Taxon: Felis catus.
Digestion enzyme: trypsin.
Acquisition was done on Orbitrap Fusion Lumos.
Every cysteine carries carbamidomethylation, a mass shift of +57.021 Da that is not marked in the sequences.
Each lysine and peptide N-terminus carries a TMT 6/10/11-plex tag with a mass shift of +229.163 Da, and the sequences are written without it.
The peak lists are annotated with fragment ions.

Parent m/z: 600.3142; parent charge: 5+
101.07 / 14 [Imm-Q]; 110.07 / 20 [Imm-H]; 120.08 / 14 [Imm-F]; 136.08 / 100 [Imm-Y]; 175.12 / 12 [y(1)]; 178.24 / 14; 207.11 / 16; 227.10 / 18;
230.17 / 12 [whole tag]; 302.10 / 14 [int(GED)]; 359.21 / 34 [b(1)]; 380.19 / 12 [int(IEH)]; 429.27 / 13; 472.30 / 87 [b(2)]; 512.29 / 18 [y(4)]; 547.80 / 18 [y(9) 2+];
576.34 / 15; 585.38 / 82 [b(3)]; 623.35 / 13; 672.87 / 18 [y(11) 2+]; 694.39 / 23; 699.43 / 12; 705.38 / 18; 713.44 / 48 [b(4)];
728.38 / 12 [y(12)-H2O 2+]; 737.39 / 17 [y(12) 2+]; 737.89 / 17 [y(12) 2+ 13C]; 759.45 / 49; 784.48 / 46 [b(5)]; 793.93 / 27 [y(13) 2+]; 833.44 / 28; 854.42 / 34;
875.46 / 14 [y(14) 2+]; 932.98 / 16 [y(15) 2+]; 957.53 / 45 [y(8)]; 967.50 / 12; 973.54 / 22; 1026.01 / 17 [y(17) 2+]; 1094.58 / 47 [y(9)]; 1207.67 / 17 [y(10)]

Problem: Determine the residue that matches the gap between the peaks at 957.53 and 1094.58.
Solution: Spacing 137.05 -> histidine (H), residue mass 137.06.

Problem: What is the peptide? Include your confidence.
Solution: ELLQAYGEDYIEHLHGQFLHSLR (prob. 99%)

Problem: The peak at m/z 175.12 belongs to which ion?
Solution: The ion observed at m/z 175.12 is y(1). It represents the last residue (R), charge 1+.

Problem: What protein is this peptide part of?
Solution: 11-beta-hydroxysteroid dehydrogenase type 2 (HSD11B2, A0ABI7W842), residues 290 to 312.

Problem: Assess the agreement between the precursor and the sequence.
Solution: The calculated m/z is 600.3142, so the error is 0.0 ppm.

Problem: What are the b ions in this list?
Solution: b1, b2, b3, b4 and b5.